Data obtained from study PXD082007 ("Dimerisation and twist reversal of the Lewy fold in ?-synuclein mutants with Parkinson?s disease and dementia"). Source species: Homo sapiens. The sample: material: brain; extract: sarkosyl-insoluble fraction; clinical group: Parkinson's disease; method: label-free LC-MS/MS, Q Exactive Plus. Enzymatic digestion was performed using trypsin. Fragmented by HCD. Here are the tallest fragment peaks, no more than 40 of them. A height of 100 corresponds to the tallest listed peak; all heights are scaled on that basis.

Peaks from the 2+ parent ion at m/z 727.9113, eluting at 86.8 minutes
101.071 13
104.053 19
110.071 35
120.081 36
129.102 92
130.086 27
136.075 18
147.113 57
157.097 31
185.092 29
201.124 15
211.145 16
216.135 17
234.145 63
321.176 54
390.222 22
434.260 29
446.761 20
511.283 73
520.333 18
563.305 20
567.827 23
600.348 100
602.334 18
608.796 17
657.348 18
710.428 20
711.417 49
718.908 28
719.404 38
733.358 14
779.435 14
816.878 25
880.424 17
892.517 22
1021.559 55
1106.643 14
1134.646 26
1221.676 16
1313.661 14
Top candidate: LRLHQMIELSSK (secure)
Mods: none | Monoisotopic mass: 1453.8075 Da | Precursor mass error: +0.4 ppm | Backbone bonds with an ion: 7 of 11 | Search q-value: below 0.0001 | Organism: Homo sapiens | Neutral mass: 1453.808 Da | Order not fixed by the main ion series: L1-H4, Q5-M6
Matched peaks:
101.071 13 Imm-Q
104.053 19 Imm-M
110.071 35 Imm-H
120.081 36 none
129.102 92 y1-H2O
130.086 27 y1-NH3
136.075 18 none
147.113 57 y1
157.097 31 none
185.092 29 none
201.124 15 int LS
211.145 16 none
216.135 17 y2-H2O
234.145 63 y2
321.176 54 y3
390.222 22 b6++
434.260 29 y4
446.761 20 b7++
511.283 73 b8++
520.333 18 b4
563.305 20 y5
567.827 23 b9++
600.348 100 none
602.334 18 b10-H2O++
608.796 17 none
657.348 18 none
710.428 20 none
711.417 49 none
718.908 28 precursor-H2O++
719.404 38 precursor-NH3++
733.358 14 none
779.435 14 b6
816.878 25 none
880.424 17 none
892.517 22 b7
1021.559 55 b8
1106.643 14 a9
1134.646 26 b9
1221.676 16 b10
1313.661 14 none